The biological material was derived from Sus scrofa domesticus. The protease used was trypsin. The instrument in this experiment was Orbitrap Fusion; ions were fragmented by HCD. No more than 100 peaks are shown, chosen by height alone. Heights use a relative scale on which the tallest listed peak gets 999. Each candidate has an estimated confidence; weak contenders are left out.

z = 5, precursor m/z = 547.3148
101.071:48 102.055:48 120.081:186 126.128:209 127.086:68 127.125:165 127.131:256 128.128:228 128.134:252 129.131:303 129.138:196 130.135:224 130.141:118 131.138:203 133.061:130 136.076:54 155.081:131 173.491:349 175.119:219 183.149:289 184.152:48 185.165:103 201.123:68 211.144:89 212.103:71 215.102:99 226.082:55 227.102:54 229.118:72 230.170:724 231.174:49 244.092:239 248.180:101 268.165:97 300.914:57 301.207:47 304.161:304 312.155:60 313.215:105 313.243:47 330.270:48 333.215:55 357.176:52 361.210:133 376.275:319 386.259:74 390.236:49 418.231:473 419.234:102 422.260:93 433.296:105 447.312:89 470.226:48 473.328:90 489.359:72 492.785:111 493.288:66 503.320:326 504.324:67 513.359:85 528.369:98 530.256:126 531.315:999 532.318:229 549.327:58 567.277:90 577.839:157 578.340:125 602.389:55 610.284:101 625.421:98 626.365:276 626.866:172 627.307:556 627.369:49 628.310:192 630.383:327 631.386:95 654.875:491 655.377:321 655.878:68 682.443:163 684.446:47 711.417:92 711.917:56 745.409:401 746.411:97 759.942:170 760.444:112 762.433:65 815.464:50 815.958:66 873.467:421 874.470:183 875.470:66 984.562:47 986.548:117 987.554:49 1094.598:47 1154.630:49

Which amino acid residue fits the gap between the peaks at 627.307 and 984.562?
The step is 357.255; lysine (K) with a TMT 6/10/11-plex tag has residue mass 357.258 and matches it.

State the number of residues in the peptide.
The peptide has 21 residues.

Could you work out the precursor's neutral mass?
M = (m/z − 1.00728) × 5 = 2731.538 Da.

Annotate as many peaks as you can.
101.071 immonium Q | 102.055 immonium E | 126.128 reporter ion | 127.086 int. GP-CO | 127.125 reporter ion | 127.131 reporter ion | 128.128 reporter ion | 128.134 reporter ion | 129.131 reporter ion | 129.138 reporter ion | 130.135 reporter ion | 130.141 reporter ion | 131.138 reporter ion | 155.081 int. GP | 175.119 y1 | 183.149 int. PL-CO | 184.152 int. PL-CO isotope | 201.123 int. VE-CO | 211.144 int. PL | 212.103 int. GPG | 215.102 int. VD | 227.102 int. EP | 229.118 int. VE | 230.170 whole tag | 231.174 whole tag isotope | 244.092 int. DQ | 268.165 int. PLG | 304.161 y2 | 333.215 a1 | 357.176 int. DQL | 361.210 b1 | 390.236 a2 | 418.231 b2 | 419.234 b2 isotope | 492.785 y6^2+ | 493.288 y6^2+ isotope | 503.320 a3 | 504.324 a3 isotope | 528.369 int. GLK[TMT6plex] | 530.256 y4 | 531.315 b3 | 532.318 b3 isotope | 549.327 y7^2+ | 577.839 y8^2+ | 578.340 y8^2+ isotope | 602.389 a4 | 610.284 y5-NH3 | 625.421 int. PGLK[TMT6plex] | 626.365 y9^2+ | 626.866 y9^2+ isotope | 627.307 y5 | 627.369 y9^2+ 2nd isotope | 628.310 y5 isotope | 630.383 b4 | 631.386 b4 isotope | 654.875 y10^2+ | 655.377 y10^2+ isotope | 655.878 y10^2+ 2nd isotope | 711.417 y11^2+ | 711.917 y11^2+ isotope | 745.409 b5 | 746.411 b5 isotope | 759.942 y12^2+ | 760.444 y12^2+ isotope | 815.464 y13-H2O^2+ | 815.958 y13-NH3^2+ | 873.467 b6 | 874.470 b6 isotope | 875.470 b6 2nd isotope | 984.562 y6 | 986.548 b7 | 987.554 b7 isotope

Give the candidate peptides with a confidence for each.
[TMT6plex]-MGLVDQLVEPLGPGLK[TMT6plex]PPEER, probability 99%

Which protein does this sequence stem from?
Trifunctional enzyme subunit alpha, mitochondrial (HADHA, Q29554), residues 215 to 235; it is shared, with other genes numbering 15.